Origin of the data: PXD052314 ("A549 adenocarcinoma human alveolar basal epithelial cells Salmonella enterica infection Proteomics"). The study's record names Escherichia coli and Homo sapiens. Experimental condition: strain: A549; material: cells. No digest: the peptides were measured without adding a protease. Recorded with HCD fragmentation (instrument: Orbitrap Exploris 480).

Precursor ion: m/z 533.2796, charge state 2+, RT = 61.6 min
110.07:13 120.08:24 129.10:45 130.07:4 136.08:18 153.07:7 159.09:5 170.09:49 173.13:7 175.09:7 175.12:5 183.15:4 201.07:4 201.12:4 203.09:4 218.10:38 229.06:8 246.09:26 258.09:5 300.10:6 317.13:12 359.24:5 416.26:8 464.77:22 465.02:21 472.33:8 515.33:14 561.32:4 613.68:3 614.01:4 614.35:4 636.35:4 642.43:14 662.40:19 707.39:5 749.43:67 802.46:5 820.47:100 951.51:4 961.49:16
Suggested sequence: NMASFVRQL
Reliability: 99%
Other contenders: -
PTMs: none | Chemical formula: C46H76N14O13S | Precursor error: +0.9 ppm | Backbone bonds with an ion: 6 of 8 | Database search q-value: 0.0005 | Residues the ladder does not order: R7-L9
Assignments: 120.08 (Imm-F), 175.09 (MA-CO internal), 203.09 (MA internal), 218.10 (a2+), 229.06 (b2-NH3+), 246.09 (b2+), 300.10 (b3-NH3+), 317.13 (b3+), 416.26 (y3+), 515.33 (y4+), 662.40 (y5+), 749.43 (y6+), 802.46 (y7-H2O+), 820.47 (y7+), 951.51 (y8+)